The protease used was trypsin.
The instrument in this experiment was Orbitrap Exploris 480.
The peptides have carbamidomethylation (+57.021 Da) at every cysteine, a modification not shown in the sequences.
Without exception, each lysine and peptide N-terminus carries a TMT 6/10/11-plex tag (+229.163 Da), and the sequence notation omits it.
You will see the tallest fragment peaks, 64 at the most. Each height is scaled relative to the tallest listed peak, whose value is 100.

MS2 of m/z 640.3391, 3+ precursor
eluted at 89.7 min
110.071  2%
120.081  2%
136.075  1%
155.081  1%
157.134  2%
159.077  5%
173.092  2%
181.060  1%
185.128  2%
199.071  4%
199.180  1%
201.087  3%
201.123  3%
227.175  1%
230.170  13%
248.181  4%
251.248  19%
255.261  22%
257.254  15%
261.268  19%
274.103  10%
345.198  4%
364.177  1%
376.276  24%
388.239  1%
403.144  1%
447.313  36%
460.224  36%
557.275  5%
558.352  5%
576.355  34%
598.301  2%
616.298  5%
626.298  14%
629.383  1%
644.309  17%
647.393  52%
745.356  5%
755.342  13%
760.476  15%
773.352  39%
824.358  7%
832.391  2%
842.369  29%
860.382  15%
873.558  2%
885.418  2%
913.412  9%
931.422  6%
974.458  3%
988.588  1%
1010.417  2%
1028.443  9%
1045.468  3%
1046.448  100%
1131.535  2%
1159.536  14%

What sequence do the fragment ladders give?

A neutral mass of 1917.995 Da follows from the precursor at m/z 640.3391 with charge 3+.

For the y series, read from the C-terminus and start from water plus a proton (19.018):
y1 376.276: +357.258 = K(+229.16)
y2 447.313: +71.037 = A
y3 576.355: +129.042 = E
y4 647.393: +71.038 = A
y5 760.476: +113.083 = L/I
y6 873.558: +113.082 = L/I
y7 988.588: +115.030 = tentatively D
Whole peptide (MH+) minus the last y ion: 930.41 = a gap that this step does not resolve

b series, read from the N-terminus, starting from a proton (1.007):
b1 345.198: +344.191 = D with the terminal +229.16
b2 460.224: +115.026 = D
b3 557.275: +97.051 = P
b4 644.309: +87.034 = S
b5 773.352: +129.043 = tentatively E
b6 860.382: +87.030 = S
b7 931.422: +71.040 = A
b8 1046.448: +115.026 = tentatively D
b9 1159.536: +113.088 = L/I

What the steps support is DDPS[129.043]SA[115.026]LLAEAK; they leave the rest open. L stands for leucine or isoleucine, which have the same mass.

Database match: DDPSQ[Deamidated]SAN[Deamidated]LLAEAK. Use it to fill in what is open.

Gap 129.043 -> Q[Deamidated] (129.043)
Gap 115.026 -> N[Deamidated] (115.027)
The peptide's calculated mass is 1917.994 Da.

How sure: high, 99%
Fragment ions:
157.134  internal LA-CO
159.077  internal SA
173.092  internal AE-CO
185.128  internal LA
199.180  internal LL-CO
201.087  internal AE
227.175  internal LL
230.170  cleaved tag
274.103  internal SAN[Deamidated]
345.198  b1
376.276  y1
403.144  internal Q[Deamidated]SAN[Deamidated]
447.313  y2
460.224  b2
557.275  b3
576.355  y3
626.298  b4-H2O
629.383  y4-H2O
644.309  b4
647.393  y4
745.356  a5
755.342  b5-H2O
760.476  y5
773.352  b5
832.391  a6
842.369  b6-H2O
860.382  b6
873.558  y6
913.412  b7-H2O
931.422  b7
988.588  y7
1028.443  b8-H2O
1046.448  b8
1131.535  a9
1159.536  b9